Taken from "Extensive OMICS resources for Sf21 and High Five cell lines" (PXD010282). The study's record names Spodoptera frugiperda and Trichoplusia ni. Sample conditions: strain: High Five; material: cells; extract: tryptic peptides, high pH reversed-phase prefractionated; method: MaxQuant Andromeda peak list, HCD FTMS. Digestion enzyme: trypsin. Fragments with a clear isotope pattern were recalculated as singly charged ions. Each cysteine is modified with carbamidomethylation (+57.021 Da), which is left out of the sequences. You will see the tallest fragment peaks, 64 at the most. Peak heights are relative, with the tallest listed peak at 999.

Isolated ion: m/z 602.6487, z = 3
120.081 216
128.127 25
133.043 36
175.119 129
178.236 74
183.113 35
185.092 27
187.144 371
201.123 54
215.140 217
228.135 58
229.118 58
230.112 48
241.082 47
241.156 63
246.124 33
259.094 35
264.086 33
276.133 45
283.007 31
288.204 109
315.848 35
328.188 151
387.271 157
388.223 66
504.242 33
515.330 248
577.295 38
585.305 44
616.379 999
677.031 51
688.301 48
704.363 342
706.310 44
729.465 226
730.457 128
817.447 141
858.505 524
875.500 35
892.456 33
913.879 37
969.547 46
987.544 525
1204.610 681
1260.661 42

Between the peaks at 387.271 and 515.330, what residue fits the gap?
The gap comes to 128.059. The residue that fits is glutamine (Q), residue mass 128.059.

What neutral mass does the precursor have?
1804.924 Da, where the mass equals 3 times (m/z − 1.00728).

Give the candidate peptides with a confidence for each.
TLTTECIEEITQVLR
Certainty: 99%

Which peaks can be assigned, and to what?
- y1, 175.119
- y2, 288.204
- y3, 387.271
- y4, 515.330
- y5, 616.379
- y6, 729.465
- y7, 858.505
- y8, 987.544
- y10, 1260.661
- b2, 215.140
- b6, 706.310
- y8-H2O, 969.547
- b6-H2O, 688.301
- a2, 187.144
- int. QV, 228.135
- int. TQ, 230.112
- int. EE-H2O, 241.082
- int. EE, 259.094
- C(cam) immonium, 133.043

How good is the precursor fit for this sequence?
The computed m/z is 602.6486; the error is therefore +0.1 ppm.

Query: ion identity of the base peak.
m/z 616.379 = y5; the last 5 residues (TQVLR), charge 1+.